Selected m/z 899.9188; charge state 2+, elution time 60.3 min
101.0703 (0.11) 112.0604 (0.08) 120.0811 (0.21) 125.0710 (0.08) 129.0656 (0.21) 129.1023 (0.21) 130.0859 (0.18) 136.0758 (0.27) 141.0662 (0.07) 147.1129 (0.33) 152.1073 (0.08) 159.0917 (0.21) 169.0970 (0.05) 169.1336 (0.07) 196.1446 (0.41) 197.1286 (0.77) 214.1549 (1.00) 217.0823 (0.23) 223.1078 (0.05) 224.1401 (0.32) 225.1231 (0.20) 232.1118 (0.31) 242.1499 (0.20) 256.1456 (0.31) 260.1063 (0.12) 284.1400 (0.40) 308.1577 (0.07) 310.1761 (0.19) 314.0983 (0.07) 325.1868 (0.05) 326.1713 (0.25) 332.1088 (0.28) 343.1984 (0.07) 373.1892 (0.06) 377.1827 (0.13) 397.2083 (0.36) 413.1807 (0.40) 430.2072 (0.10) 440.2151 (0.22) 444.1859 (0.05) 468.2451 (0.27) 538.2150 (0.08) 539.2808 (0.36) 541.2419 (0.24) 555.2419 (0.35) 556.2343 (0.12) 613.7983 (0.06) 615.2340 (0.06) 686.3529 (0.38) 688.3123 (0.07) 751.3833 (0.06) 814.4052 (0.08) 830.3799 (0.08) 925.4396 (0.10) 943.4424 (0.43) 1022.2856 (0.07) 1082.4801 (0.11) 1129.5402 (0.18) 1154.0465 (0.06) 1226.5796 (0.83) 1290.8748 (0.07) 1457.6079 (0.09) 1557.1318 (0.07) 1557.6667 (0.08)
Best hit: QLTDDPWEQFAASYK [very high, 99%]
PTMs: none
Formula: C82H115N19O27
Precursor error: +1.1 ppm
Explained intensity: 75%
Bonds covered: 12 of 14
Observed mass: 1797.823 Da
Residues whose order the peaks leave open: Q1-L2
Ion assignments: a1 = 101.0703; imm. F = 120.0811; y1-H2O = 129.1023; y1-NH3 = 130.0859; imm. Y = 136.0758; y1 = 147.1129; imm. W = 159.0917; a2 = 214.1549; TD internal = 217.0823; b2-H2O = 224.1401; b2-NH3 = 225.1231; b2 = 242.1499; PW-CO internal = 256.1456; PW internal = 284.1400; y2 = 310.1761; TDD-H2O internal = 314.0983; b3-H2O = 325.1868; b3-NH3 = 326.1713; TDD internal = 332.1088; b3 = 343.1984; FAAS internal = 377.1827; y3 = 397.2083; PWE internal = 413.1807; b4-H2O = 440.2151; WEQ internal = 444.1859; y4 = 468.2451; y5 = 539.2808; PWEQ internal = 541.2419; b5-H2O = 555.2419; b5-NH3 = 556.2343; y10++ = 613.7983; y6 = 686.3529; PWEQF internal = 688.3123; y7 = 814.4052; y8-H2O = 925.4396; y8 = 943.4424; y9 = 1129.5402; y10 = 1226.5796; y13 = 1557.6667

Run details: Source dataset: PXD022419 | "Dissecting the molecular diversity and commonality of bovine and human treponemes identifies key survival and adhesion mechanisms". Experimental condition: organism: Treponema pedis; material: cell pellet. Digestion of the proteins employed trypsin. The instrument in this experiment was Q Exactive.